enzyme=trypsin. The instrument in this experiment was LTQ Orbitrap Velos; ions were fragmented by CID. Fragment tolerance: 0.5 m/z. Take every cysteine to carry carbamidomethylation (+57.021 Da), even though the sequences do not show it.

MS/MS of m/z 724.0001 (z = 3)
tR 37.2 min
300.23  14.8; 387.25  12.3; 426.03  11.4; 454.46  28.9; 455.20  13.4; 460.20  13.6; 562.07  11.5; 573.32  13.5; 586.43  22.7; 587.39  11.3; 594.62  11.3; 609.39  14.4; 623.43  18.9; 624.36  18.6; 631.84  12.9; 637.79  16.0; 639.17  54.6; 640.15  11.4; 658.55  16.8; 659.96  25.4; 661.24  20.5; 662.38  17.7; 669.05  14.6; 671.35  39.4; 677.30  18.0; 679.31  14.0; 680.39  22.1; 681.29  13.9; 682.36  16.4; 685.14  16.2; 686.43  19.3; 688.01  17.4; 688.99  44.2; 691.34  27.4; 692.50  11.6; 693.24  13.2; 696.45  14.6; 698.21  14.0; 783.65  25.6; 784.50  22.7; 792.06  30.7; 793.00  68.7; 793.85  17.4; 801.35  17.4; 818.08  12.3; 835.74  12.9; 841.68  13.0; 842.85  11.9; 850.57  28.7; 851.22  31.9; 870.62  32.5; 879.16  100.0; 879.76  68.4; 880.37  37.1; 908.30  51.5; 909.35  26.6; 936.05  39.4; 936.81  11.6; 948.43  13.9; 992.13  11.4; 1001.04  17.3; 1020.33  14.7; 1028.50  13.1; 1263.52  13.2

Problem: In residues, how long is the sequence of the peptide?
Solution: Length: 21 residues.

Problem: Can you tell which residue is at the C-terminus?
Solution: Arginine (R).

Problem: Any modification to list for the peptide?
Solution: Yes. On the peptide: a heavy SILAC label on R21.

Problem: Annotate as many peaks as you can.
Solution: 387.25 -> y3, 639.17 -> y5, 851.22 -> y7, 908.30 -> y8, 801.35 -> y15^2+, 879.16 -> y17^2+, 686.43 -> y20^3+, 948.43 -> b10, 631.84 -> b13^2+, 671.35 -> y12-H2O^2+, 679.31 -> b7-H2O, 300.23 -> y2 or b3, 936.05 -> y18^2+ or b19^2+, 640.15 -> y5 iso1, 909.35 -> y8 iso1

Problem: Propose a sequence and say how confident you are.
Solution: LGELGVQGGHQADGPDHDSDR[Label:13C(6)15N(4)]
P(correct): 0.99

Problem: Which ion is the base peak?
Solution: The peak at m/z 879.16 is the ion y17^2+, which here means the last 17 residues (GVQGGHQADGPDHDSDR), charge 2+.